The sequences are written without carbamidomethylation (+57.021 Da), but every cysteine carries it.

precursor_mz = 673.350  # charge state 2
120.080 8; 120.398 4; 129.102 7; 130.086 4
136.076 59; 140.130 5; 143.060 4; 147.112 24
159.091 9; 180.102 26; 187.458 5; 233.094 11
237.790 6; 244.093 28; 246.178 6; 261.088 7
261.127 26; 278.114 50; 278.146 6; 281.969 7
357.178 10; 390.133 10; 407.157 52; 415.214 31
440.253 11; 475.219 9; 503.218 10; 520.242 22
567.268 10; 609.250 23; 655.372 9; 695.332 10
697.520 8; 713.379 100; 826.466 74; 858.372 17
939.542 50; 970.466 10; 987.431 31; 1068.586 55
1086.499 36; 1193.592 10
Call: YNELIGLQHMK (99%)
Mods: none
Monoisotopic mass: 1344.6860 Da
Share of listed intensity explained: 69%
Protein: CDP-diacylglycerol--glycerol-3-phosphate 3-phosphatidyltransferase (LOC113491892, A0A7E5V9C0)
Protein positions: 146-156
Observed mass: 1344.685 Da
Order not shown by the fragments: Y1-N2, G6-Q8, H9-M10
Fragment ions: 147.112 y1+, 415.214 y3+, 713.379 y6+, 826.466 y7+, 939.542 y8+, 1068.586 y9+, 278.114 b2+, 407.157 b3+, 520.242 b4+, 129.102 y1-H2O+, 130.086 y1-NH3+, 261.127 y2-NH3+, 261.088 b2-NH3+, 390.133 b3-NH3+, 503.218 b4-NH3+, 244.093 internal NE, 357.178 internal NEL, 136.076 Y immonium

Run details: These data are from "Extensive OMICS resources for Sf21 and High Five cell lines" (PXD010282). The study's record names Spodoptera frugiperda and Trichoplusia ni. Recorded for this sample: strain: High Five; material: cells; extract: tryptic peptides, high pH reversed-phase prefractionated; method: MaxQuant Andromeda peak list, HCD FTMS. Cleavage enzyme: trypsin. Note that fragments of known charge are reported as if singly charged.